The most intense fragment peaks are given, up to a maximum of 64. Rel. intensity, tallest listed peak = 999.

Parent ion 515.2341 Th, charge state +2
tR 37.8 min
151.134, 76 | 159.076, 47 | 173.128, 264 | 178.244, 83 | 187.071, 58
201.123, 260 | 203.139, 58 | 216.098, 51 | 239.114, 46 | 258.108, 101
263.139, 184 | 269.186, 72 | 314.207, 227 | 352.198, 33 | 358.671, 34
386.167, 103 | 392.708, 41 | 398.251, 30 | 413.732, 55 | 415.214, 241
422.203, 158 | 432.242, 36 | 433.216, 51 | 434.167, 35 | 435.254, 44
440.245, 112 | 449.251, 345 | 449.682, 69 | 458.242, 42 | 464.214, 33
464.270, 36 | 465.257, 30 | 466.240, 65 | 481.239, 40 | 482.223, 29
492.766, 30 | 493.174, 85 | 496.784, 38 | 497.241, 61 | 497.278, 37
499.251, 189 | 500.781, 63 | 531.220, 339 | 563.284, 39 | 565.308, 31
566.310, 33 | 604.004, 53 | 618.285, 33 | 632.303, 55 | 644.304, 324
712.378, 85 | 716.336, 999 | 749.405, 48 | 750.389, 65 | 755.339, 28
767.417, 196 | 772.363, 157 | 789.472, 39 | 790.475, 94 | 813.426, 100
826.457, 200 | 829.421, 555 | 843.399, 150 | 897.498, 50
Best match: DAAQLPHDY [99%]
Modifications: none; Molecular formula: C45H64N12O16; Theoretical neutral mass: 1028.4563 Da; Precursor mass error: -2.6 ppm; Explained intensity: 38%; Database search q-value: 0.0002; Protein: Eukaryotic translation initiation factor 4E-binding protein 2 (EIF4EBP2, Q13542); Species: Homo sapiens; Measured neutral mass: 1028.454 Da; Order taken from the database: D1-A2, H7-Y9
Assigned peaks: y3 = 434.167, y4 = 531.220, y5 = 644.304, y6 = 772.363, y7 = 843.399, y7^2 = 422.203, b2 = 187.071, b3 = 258.108, b4 = 386.167, b5 = 499.251, y6-NH3 = 755.339, b5-H2O = 481.239, b5-NH3 = 482.223, b7-NH3 = 716.336, b7-NH3^2 = 358.671, a2 = 159.076
Likely interfering peptide: SQTFVNPHV (2+), giving b2 = 216.098, y3 = 352.198, b4 = 464.214, y4 = 466.240, b5 = 563.284, y5 = 565.308, y6 = 712.378, y7 = 813.426

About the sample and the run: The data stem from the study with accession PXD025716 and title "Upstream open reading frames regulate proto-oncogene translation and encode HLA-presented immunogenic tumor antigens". The sample comes from Homo sapiens. Experimental condition: material: CD34-enriched hematopoietic progenitor cells from mobilized blood; clinical group: benign (no hematological malignancy); extract: HLA class I peptides (W6/32 immunoaffinity); method: nano-LC-MS/MS, Orbitrap Fusion Lumos, CID, positive. Protease: none. Tandem mass spectra were obtained by CID.